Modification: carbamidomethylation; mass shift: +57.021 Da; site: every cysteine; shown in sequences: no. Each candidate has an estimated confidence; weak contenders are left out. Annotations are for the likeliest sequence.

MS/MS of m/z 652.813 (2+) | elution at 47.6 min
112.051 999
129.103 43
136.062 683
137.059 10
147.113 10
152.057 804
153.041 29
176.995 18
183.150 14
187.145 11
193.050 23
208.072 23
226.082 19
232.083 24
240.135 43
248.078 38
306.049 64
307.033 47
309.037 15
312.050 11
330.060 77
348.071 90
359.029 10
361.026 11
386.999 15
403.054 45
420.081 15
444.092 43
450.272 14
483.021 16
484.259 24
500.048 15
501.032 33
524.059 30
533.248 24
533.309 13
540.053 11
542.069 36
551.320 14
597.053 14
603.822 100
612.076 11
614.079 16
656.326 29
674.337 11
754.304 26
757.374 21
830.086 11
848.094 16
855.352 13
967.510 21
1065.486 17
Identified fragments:
m/z 147.113: y1
m/z 754.304: y6
m/z 855.352: y7
m/z 1065.486: y9
m/z 533.248: y9^2
m/z 240.135: b2
m/z 450.272: b4
m/z 551.320: b5
m/z 129.103: y1-H2O
m/z 656.326: y6-H3PO4
m/z 757.374: y7-H3PO4
m/z 967.510: y9-H3PO4
m/z 484.259: y9-H3PO4^2
m/z 533.309: b5-H2O
m/z 603.822: precursor-H3PO4^2
Candidate sequences:
- (pyro)-QKPITPET(ph)AEK 70%
- (pyro)-QKPIT(ph)PETAEK 15%
Organism: Homo sapiens | Neutral mass: 1303.611 Da

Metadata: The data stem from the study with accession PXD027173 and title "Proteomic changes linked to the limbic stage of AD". Source organism: Homo sapiens. Recorded for this sample: material: brain tissue, entorhinal cortex; clinical group: Alzheimer's disease (Braak stage III-IV); extract: Fe(III)-IMAC phosphopeptide enrichment. Proteolysis was carried out with trypsin. Run on Q Exactive HF, fragmented with HCD.